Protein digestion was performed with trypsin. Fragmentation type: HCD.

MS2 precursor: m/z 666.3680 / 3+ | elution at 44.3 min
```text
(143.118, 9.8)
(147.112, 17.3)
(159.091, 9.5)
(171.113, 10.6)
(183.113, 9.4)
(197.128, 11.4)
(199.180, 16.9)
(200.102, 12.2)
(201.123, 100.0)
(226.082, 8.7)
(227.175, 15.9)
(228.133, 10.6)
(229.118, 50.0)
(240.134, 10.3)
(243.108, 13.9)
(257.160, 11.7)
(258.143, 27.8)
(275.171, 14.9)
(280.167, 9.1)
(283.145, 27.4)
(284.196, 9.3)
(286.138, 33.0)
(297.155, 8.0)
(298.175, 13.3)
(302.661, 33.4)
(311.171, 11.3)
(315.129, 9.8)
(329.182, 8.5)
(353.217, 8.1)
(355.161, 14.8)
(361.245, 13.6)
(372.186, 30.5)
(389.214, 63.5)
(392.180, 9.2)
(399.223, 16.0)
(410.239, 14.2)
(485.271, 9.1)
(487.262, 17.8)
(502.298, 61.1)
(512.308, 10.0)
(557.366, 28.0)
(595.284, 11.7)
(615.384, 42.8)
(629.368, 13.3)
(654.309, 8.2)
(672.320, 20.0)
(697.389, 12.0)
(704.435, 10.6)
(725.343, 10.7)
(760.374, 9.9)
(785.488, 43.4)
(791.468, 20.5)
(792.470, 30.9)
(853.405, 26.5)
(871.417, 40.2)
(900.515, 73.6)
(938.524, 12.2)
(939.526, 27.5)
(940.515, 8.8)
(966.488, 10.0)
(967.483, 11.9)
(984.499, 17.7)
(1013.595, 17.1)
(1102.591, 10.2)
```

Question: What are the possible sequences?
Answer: LGGTVEDAQLIDGLLLNQK
Certainty: high

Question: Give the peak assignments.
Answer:
* 201.12 = internal TV
* 900.52 = y8
* 389.21 = y3
* 502.30 = y4
* 785.49 = y7
* 615.38 = y5
* 871.42 = b9
* 286.14 = internal IDG
* 372.19 = y3-17
* 258.14 = y2-17
* 853.41 = b9-18
* 672.32 = b7
* 984.50 = b10
* 147.11 = y1
* 1013.60 = y9
* 199.18 = internal LI-28
* 399.22 = internal LIDG
* 227.18 = internal LI
* 275.17 = y2
* 410.24 = b5-18
* 243.11 = internal NQ
* 200.10 = internal AQ
* 967.48 = b10-18 M+1
* 257.16 = y2-18
* 311.17 = b4-18
* 725.34 = b8-18
* 171.11 = b2
* 228.13 = b3
* 966.49 = b10-18
* 315.13 = internal DAQ
* 143.12 = a2
* 183.11 = internal TV-18
* 284.20 = internal GLL
* 485.27 = y4-17
* 329.18 = b4
* 654.31 = b7-18
Probably mixed in: DIYFSFPVTIK [z=2] - b2 229.12, y3 361.25, b3 392.18, y5 557.37, y6 704.44, y7 791.47